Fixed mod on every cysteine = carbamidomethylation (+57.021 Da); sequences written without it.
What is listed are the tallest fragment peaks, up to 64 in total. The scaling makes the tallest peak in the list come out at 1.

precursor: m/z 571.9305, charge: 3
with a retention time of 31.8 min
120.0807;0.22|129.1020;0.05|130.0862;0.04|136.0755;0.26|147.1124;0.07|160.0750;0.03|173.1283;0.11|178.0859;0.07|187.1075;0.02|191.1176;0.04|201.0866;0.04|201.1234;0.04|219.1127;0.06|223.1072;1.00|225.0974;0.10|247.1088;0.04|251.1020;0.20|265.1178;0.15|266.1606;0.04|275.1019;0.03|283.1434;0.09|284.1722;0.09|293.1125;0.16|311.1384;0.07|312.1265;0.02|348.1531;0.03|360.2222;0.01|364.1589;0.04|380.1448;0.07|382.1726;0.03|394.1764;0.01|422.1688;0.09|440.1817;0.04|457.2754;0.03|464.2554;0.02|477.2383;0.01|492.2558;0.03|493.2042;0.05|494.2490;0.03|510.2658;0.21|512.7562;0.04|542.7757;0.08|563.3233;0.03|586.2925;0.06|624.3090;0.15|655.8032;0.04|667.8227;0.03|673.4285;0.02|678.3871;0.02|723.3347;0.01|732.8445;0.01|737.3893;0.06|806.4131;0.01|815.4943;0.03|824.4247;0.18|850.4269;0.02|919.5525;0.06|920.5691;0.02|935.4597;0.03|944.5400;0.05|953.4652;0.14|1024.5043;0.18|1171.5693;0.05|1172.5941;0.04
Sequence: SYEYFAESINPEHK (99%)
Calculated mass: 1712.7682 Da | Matched intensity: 83% | Bonds covered: 11 of 13 | Protein: Lipase domain-containing protein (NEZAVI_LOCUS15143, A0A9P0MXJ0) | Residues whose order the peaks leave open: S1-Y2, P11-E12
Annotated peaks: [(147.1124, "y1"), (284.1722, "y2"), (510.2658, "y4"), (624.3090, "y5"), (737.3893, "y6"), (824.4247, "y7"), (953.4652, "y8"), (477.2383, "y8^2+"), (1024.5043, "y9"), (512.7562, "y9^2+"), (1171.5693, "y10"), (586.2925, "y10^2+"), (667.8227, "y11^2+"), (251.1020, "b2"), (380.1448, "b3"), (129.1020, "y1-H2O"), (130.0862, "y1-NH3"), (266.1606, "y2-H2O"), (492.2558, "y4-H2O"), (806.4131, "y7-H2O"), (935.4597, "y8-H2O"), (723.3347, "y12-H2O^2+"), (223.1072, "a2"), (173.1283, "internal SI-CO"), (191.1176, "internal FA-CO"), (201.0866, "internal AE"), (201.1234, "internal SI"), (219.1127, "internal FA"), (265.1178, "internal YE-CO"), (275.1019, "internal YE-H2O"), (283.1434, "internal YF-CO"), (293.1125, "internal YE"), (311.1384, "internal YF"), (348.1531, "internal FAE"), (364.1589, "internal PEH"), (382.1726, "internal YFA"), (422.1688, "internal EYF-H2O"), (440.1817, "internal EYF"), (120.0807, "immonium F"), (136.0755, "immonium Y")]

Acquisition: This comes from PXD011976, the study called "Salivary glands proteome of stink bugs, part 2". Taxonomy: Nezara viridula. Sample details: material: salivary glands; sex and stage: mature female; extract: soluble protein extract, trypsin digest. Protease for the digest: trypsin. The mass spectrometer used for acquisition was Q Exactive Plus.